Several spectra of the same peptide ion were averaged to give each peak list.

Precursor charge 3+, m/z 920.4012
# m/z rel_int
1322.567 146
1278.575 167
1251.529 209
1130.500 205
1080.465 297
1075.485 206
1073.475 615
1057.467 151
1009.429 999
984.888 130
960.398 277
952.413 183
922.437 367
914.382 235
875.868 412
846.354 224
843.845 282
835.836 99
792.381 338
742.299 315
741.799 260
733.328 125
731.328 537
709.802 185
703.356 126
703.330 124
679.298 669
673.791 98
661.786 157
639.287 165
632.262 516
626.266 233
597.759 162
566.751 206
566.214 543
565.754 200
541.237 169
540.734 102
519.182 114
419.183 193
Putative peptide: C[+57.0215]VDSGLVDNIGFC[+57.0215]AGNAGC[+57.0215]IIM[+15.9949]EDR - 0.99
PTMs: carbamidomethylation on C1, carbamidomethylation on C13, carbamidomethylation on C19 and oxidation on M22
Molecular formula: C111H179N33O41S4
Share of listed intensity explained: 77%
Cleavages seen: 18 of 24
Annotation: y3 = 419.183, y4 = 566.214, y5 = 679.298, y6 = 792.381, y7 = 952.413, y8 = 1009.429, y9 = 1080.465, y9²⁺ = 540.734, y10²⁺ = 597.759, y11 = 1251.529, y11²⁺ = 626.266, y12 = 1322.567, y12²⁺ = 661.786, y13²⁺ = 741.799, y15²⁺ = 843.845, b5 = 519.182, b6 = 632.262, b7 = 731.328, b8 = 846.354, b9 = 960.398, b10 = 1073.475, b11 = 1130.500, y10-CH4SO²⁺ = 565.754, y13-CH4SO²⁺ = 709.802, a7 = 703.330, precursor-H2O³⁺ = 914.382, y13²⁺+i = 742.299

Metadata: This sample is of Zea mays origin. Precursor fragmentation: CID.